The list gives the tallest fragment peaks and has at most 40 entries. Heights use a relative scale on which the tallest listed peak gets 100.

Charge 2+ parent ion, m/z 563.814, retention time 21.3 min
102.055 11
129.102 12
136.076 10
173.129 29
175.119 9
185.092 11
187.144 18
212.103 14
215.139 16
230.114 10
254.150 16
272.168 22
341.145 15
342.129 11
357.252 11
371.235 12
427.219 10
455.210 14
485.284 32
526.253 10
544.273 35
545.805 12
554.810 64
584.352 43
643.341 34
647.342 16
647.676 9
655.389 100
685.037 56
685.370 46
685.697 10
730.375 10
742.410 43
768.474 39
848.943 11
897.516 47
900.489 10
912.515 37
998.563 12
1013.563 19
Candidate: QTEIAVNVPR (confidence 99%)
Molecular formula: C48H83N15O16; Calculated monoisotopic mass: 1125.6142 Da; Bonds covered: 7 of 9; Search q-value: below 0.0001; Protein's organism: Akkermansia muciniphila; Order taken from the database: N7-P9
Annotation:
ion	m/z
y6	655.389
parent-H2O^2	554.810
y8	897.516
y5	584.352
y7	768.474
y4	485.284
b3-H2O	341.145
b2-H2O	212.103
b4-NH3	455.210
y9	998.563
b3-NH3	342.129
E immonium	102.055
b2	230.114
b5-NH3	526.253
y1	175.119

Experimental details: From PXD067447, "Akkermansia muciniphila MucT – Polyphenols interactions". The sample was obtained from Akkermansia muciniphila ATCC BAA-835. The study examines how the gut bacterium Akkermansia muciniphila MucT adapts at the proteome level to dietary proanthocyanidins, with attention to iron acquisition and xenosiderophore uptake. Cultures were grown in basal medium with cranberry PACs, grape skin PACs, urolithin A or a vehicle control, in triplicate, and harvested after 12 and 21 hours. Conditions of this sample: strain: MucT (ATCC BAA-835); material: cells; medium: basal medium; treatment: vehicle control; time: 21 h. The peptides come from proteins digested with trypsin. Fragmentation was carried out by HCD, with Orbitrap Exploris 480 as the instrument.